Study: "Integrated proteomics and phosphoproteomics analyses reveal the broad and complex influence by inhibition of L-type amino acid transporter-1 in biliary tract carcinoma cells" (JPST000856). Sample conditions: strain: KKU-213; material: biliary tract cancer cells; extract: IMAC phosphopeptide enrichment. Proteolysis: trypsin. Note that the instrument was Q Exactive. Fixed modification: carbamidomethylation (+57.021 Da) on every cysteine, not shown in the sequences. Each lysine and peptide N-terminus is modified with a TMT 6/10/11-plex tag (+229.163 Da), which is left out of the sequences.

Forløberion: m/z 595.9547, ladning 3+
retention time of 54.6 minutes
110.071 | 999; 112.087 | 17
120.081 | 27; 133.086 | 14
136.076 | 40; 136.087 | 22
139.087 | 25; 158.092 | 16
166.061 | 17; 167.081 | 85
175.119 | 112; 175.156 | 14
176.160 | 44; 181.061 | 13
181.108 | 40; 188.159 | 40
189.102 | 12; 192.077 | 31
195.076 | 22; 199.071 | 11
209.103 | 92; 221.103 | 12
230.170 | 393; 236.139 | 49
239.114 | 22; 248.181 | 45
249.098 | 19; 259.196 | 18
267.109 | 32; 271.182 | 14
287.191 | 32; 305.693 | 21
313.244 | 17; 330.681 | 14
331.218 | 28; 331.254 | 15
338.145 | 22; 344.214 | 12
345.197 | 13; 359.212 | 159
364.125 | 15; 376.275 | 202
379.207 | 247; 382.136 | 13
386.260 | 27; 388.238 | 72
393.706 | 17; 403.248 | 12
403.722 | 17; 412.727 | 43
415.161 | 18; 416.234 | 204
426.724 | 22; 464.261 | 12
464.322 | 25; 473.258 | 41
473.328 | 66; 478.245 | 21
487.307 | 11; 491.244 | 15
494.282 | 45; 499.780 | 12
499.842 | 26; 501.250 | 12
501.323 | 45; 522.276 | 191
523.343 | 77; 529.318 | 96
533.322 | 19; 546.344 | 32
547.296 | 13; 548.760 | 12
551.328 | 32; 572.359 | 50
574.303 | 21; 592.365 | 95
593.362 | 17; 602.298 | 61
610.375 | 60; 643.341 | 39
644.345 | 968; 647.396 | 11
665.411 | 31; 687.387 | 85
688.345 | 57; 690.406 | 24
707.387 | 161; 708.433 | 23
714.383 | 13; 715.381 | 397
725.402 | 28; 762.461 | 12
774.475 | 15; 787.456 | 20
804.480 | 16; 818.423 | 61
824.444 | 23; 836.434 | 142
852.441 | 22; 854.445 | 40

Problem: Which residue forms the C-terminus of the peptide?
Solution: Lysine (K).

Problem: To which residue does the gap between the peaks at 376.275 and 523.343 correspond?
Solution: Taking the difference yields 147.068, in agreement with phenylalanine (F), residue mass 147.068.

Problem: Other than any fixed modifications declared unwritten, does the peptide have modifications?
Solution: Yes, list phosphorylation on S9.

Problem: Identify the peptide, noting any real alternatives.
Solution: GEIDAHEDS[Phospho]FK
Chance of being right: 0.99

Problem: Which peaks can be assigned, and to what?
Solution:
immonium H: 110.071
immonium F: 120.081
int(AH-CO): 181.108
int(AH): 209.103
tag ion: 230.170
int(HE-CO): 239.114
int(HE-H2O): 249.098
a1: 259.196
int(HE): 267.109
b1: 287.191
int(AHE): 338.145
int(HED-H2O): 364.125
y1: 376.275
int(HED): 382.136
a2: 388.238
b2: 416.234
b6²⁺: 426.724
b7²⁺: 491.244
a3: 501.323
y2: 523.343
b3: 529.318
b8²⁺: 548.760
y3-H3PO4: 592.365
b4: 644.345
a5: 687.387
y4-H3PO4: 707.387
b5: 715.381
a6: 824.444
y5-H3PO4: 836.434
b6: 852.441

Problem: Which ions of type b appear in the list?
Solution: b1, b2, b3, b4, b5, b6, b7 and b8.

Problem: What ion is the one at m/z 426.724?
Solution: At m/z 426.724: b6²⁺, corresponding to the first 6 residues (GEIDAH), charge 2+.